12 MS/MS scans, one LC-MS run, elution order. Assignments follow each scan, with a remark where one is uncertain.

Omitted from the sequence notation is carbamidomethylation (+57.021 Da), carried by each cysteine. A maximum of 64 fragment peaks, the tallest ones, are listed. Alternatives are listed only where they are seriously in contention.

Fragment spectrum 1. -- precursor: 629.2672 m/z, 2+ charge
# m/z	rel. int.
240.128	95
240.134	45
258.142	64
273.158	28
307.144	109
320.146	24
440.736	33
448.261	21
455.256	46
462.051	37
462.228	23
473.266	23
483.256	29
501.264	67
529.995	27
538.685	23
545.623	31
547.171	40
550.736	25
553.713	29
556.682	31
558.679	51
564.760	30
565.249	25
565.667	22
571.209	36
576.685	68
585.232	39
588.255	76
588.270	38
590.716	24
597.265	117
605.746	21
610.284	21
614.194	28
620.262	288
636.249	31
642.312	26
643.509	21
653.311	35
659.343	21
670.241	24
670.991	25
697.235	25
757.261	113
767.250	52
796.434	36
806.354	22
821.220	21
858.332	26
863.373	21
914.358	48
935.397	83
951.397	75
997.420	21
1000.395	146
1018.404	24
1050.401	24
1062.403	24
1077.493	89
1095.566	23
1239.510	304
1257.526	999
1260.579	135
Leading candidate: EKSGVGMM(ox)DCK (tentative, 50%); or EKSGVGM(ox)MDCK (tentative, 40%)
Too few site-determining ions to place the modification firmly.
Assigned peaks for the leading candidate: 1257.526 is parent, 620.262 is parent-H2O^2, 1000.395 is y9, 597.265 is parent-CH4SO^2, 757.261 is y6, 307.144 is y2, 951.397 is b9, 501.264 is b5, 258.142 is b2, 240.134 is b2-H2O, 636.249 is y5-CH4SO, 483.256 is b5-H2O

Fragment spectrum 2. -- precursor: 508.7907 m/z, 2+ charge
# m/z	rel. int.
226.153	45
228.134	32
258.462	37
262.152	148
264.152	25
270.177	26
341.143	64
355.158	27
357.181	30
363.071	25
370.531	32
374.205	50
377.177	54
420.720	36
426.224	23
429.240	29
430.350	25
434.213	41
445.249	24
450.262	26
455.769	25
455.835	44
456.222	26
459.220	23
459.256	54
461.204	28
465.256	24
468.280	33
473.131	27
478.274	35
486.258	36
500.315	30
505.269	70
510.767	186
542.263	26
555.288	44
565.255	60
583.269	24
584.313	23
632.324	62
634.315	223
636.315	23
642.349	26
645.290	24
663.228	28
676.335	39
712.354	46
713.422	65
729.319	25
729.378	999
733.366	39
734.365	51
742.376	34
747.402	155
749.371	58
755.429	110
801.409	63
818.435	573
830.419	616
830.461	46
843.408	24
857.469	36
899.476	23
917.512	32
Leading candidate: VVAIEKDSR (confident, 99%)
Calculated monoisotopic mass: 1015.5662 Da
Error: +0.6 ppm
Assigned peaks: 729.378 is y6-H2O, 818.435 is y7, 634.315 is y5, 747.402 is y6, 262.152 is y2, 755.429 is b7, 505.269 is y4, 801.409 is y7-NH3, 377.177 is y3, 459.256 is y8^2, 374.205 is y6^2, 486.258 is int(IEKD), 917.512 is y8, 270.177 is b3

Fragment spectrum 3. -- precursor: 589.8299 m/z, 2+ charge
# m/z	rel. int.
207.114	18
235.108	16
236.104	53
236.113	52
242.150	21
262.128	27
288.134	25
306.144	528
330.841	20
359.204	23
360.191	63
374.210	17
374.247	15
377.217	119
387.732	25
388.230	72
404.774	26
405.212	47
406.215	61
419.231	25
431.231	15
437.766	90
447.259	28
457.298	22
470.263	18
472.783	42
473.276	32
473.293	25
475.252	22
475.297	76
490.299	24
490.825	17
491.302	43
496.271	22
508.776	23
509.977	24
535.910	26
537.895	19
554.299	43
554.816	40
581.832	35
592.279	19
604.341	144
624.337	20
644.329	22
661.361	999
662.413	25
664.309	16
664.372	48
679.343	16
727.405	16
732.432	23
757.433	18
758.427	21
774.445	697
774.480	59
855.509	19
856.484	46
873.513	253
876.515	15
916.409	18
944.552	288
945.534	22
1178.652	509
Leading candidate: AYAVLGETAKR (confident, 99%)
Calculated monoisotopic mass: 1177.6455 Da
Error: -0.2 ppm
Assigned peaks: 661.361 is y6, 774.445 is y7, 306.144 is b3, 1178.652 is parent, 944.552 is y9, 873.513 is y8, 604.341 is y5, 377.217 is a4, 475.297 is y4, 405.212 is b4, 856.484 is y8-NH3, 472.783 is y9^2, 447.259 is int(YAVL), 288.134 is b3-H2O, 644.329 is y6-NH3, 855.509 is y8-H2O, 207.114 is a2, 235.108 is b2, 374.247 is y3

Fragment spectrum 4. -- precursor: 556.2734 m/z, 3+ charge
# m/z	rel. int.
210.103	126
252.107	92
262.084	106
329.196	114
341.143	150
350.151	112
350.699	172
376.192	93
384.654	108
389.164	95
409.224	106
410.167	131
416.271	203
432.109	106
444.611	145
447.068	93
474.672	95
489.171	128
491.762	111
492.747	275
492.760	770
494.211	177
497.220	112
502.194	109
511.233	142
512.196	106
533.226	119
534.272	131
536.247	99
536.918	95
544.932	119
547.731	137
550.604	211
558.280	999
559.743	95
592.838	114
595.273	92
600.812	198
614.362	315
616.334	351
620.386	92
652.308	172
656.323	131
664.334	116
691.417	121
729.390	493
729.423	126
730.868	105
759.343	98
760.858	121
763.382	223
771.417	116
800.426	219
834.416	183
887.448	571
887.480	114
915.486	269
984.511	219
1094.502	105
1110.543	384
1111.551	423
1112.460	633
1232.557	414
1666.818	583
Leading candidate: AHNEQGMAHAAIAFAK (fairly confident, 90%)
Calculated monoisotopic mass: 1665.8046 Da
Error: -3.7 ppm
Assigned peaks: 1666.818 is parent, 550.604 is parent-NH3^3, 691.417 is y7, 760.858 is b15^2, 664.334 is y13-NH3^2, 384.654 is b7^2, 559.743 is b11^2, 620.386 is y6

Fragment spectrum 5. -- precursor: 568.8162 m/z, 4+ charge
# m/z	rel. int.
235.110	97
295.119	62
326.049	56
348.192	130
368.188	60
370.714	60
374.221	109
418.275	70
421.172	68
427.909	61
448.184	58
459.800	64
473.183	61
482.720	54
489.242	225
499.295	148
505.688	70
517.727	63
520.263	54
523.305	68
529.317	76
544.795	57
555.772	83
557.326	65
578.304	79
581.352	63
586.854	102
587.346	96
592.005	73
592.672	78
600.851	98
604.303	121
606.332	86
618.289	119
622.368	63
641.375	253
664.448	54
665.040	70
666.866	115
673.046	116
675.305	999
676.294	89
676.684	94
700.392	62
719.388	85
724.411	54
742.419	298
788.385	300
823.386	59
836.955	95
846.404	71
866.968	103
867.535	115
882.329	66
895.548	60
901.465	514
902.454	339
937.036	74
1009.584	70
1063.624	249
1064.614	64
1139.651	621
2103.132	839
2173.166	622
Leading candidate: VASGSVVLRPVPAHCTAAGVPAR (fairly confident, 90%)
Calculated monoisotopic mass: 2271.2270 Da
Error: +3.8 ppm
Assigned peaks: 2173.166 is y22, 902.454 is y9, 742.419 is y8, 641.375 is y7, 499.295 is y5, 604.303 is y12^2, 836.955 is y16^2, 555.772 is y11^2, 520.263 is y10^2, 724.411 is y8-H2O

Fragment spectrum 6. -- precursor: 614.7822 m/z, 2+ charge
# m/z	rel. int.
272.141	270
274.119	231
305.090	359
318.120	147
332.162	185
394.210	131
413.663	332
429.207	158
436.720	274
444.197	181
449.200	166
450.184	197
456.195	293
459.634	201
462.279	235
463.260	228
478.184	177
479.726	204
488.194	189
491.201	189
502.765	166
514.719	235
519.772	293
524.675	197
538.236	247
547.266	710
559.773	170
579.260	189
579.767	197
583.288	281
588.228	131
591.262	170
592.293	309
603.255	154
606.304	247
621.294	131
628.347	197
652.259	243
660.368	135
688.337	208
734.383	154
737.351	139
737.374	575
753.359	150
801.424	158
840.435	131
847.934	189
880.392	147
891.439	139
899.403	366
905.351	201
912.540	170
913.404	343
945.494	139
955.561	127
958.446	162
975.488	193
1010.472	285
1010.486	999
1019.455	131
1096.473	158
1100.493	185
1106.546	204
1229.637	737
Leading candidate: AM(ox)LCGSMAMIK (confident, 99%)
Calculated monoisotopic mass: 1227.5484 Da
Error: +1.2 ppm
Assigned peaks: 1010.486 is y9, 547.266 is y10-CH4SO^2, 737.374 is y7, 462.279 is y4, 579.767 is y10^2 13C, 579.260 is y10^2, 332.162 is b3, 449.200 is y8^2

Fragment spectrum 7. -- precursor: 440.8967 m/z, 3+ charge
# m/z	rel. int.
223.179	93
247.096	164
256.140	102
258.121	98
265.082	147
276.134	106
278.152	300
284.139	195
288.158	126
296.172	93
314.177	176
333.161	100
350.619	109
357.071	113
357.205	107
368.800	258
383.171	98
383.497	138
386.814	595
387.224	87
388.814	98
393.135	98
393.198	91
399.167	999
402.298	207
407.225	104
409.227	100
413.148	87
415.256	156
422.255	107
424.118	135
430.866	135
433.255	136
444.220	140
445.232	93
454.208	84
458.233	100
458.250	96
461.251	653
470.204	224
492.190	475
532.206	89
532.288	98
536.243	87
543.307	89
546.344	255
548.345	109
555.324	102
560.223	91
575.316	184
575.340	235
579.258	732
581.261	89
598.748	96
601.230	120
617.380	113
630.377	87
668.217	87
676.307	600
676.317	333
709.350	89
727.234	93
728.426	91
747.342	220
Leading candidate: KGQFLAPWDMK (confident, 99%)
Calculated monoisotopic mass: 1319.6696 Da
Error: -1.0 ppm
Assigned peaks: 399.167 is int(PWD), 579.258 is y4, 461.251 is b4, 676.317 is y5, 278.152 is y2, 470.204 is int(APWD), 747.342 is y6, 314.177 is b3, 444.220 is b4-NH3, 433.255 is a4, 296.172 is b3-H2O

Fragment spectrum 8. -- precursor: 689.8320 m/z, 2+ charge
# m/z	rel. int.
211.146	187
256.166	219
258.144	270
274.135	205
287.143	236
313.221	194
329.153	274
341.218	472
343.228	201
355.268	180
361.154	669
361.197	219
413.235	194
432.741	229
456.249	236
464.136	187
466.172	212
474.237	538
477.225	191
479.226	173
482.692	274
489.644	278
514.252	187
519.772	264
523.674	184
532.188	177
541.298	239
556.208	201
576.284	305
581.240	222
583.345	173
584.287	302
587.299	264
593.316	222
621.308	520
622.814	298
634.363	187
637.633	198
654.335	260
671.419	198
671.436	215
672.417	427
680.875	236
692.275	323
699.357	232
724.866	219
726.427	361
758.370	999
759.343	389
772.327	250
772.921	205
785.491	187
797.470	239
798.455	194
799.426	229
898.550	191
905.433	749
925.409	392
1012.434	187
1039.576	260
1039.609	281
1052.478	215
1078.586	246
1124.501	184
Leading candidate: AALAM(ox)FPANDWR (fairly confident, 90%)
Calculated monoisotopic mass: 1377.6500 Da
Error: -0.4 ppm
Assigned peaks: 758.370 is y6, 905.433 is y7, 474.237 is b5, 621.308 is b6, 593.316 is a6, 256.166 is b3, 361.197 is y2, 1052.478 is y8

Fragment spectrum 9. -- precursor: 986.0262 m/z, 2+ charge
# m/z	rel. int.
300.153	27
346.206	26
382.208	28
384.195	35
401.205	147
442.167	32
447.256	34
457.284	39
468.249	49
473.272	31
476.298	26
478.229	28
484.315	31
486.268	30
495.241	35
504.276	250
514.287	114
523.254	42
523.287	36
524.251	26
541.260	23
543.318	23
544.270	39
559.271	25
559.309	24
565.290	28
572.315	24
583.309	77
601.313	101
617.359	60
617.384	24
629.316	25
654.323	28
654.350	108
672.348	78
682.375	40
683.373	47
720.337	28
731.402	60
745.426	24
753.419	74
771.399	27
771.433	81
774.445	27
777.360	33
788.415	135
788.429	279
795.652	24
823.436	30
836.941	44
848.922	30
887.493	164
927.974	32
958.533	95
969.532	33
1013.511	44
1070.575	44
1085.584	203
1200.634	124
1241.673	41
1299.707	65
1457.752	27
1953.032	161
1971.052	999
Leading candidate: LDATLSAVNQAVGNIGTQAK (confident, 99%)
Calculated monoisotopic mass: 1970.0433 Da
Error: -2.7 ppm
Assigned peaks: 1971.052 is parent, 788.429 is y8, 504.276 is y5, 887.493 is y9, 401.205 is b4, 1200.634 is y12, 514.287 is b5, 654.350 is b7-H2O, 601.313 is b6, 958.533 is y10, 771.433 is b8, 672.348 is b7, 583.309 is b6-H2O, 753.419 is b8-H2O, 1299.707 is y13, 617.359 is y6, 731.402 is y7, 1013.511 is b10, 447.256 is y4, 486.268 is y5-H2O, 1457.752 is y15, 300.153 is b3, 771.399 is y8-NH3, 346.206 is y3

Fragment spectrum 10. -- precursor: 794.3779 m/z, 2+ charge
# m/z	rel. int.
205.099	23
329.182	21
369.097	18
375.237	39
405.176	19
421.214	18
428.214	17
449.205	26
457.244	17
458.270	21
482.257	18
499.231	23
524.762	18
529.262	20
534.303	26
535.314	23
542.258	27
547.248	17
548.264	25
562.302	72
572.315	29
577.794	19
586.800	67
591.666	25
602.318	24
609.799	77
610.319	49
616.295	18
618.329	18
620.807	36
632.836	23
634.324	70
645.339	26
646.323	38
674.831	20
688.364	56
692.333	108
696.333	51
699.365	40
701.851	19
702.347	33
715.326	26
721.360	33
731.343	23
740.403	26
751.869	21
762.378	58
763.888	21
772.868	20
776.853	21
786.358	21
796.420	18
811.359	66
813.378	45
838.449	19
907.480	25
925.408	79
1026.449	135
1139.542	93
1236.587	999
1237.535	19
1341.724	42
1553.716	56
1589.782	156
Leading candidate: FGFPLTNDSSM(ox)SLR (confident, 99%)
Calculated monoisotopic mass: 1586.7399 Da
Error: +0.9 ppm
Assigned peaks: 1236.587 is y11, 1026.449 is y9, 692.333 is y12^2, 1139.542 is y10, 925.408 is y8, 609.799 is y11-H2O^2, 562.302 is b5, 811.359 is y7, 762.378 is parent-CH4SO^2, 696.333 is y6, 375.237 is y3, 645.339 is b6-H2O, 205.099 is b2, 329.182 is int(LTN), 458.270 is y4-CH4SO

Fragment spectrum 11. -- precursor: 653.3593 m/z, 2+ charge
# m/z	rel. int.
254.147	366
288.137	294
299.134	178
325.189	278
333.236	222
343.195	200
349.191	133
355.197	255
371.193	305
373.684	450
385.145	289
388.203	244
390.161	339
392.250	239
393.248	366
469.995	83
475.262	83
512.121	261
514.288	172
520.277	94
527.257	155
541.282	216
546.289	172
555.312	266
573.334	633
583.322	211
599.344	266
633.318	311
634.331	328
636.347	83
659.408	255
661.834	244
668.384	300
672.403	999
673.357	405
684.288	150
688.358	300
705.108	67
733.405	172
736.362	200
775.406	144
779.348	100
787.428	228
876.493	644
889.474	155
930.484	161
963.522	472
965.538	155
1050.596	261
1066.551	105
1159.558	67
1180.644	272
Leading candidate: ALSASGFVVDIAR (fairly confident, 90%)
Calculated monoisotopic mass: 1304.7089 Da
Error: -3.7 ppm
Assigned peaks: 672.403 is y6, 876.493 is y8, 573.334 is y5, 963.522 is y9, 254.147 is b3-H2O, 325.189 is b4-H2O, 343.195 is b4

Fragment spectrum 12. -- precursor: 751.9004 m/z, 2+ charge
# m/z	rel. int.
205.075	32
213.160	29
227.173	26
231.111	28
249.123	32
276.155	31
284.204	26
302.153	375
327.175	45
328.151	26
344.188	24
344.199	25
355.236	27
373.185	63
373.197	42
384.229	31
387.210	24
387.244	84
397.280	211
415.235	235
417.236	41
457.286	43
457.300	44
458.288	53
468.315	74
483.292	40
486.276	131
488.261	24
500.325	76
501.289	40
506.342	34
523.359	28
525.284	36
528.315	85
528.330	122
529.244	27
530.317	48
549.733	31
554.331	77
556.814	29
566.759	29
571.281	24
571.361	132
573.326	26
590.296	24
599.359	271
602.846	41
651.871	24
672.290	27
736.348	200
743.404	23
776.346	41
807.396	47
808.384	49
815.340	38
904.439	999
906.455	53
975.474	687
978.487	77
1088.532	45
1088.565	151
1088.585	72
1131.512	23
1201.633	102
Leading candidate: AMVLIAPAPDFTEK (confident, 99%)
Calculated monoisotopic mass: 1501.7851 Da
Error: +0.8 ppm
Assigned peaks: 904.439 is y8, 975.474 is y9, 302.153 is b3, 599.359 is b6, 415.235 is b4, 397.280 is int(VLIA), 736.348 is y6, 1088.565 is y10, 571.361 is a6, 1201.633 is y11, 528.315 is b5, 387.244 is a4, 500.325 is a5, 807.396 is y7, 457.286 is int(MVLI), 249.123 is int(FT), 276.155 is y2, 213.160 is int(VL), 231.111 is int(FT-H2O), 227.173 is int(LI), 344.199 is int(MVL)

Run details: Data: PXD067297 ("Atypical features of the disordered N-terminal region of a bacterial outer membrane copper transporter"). Biological source: Caulobacter vibrioides NA1000. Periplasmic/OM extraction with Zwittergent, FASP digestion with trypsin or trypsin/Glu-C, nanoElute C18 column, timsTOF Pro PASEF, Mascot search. The sample: strain: NA1000; medium: PYE. The protease used was trypsin. Measurements were performed with timsTOF Pro as the instrument.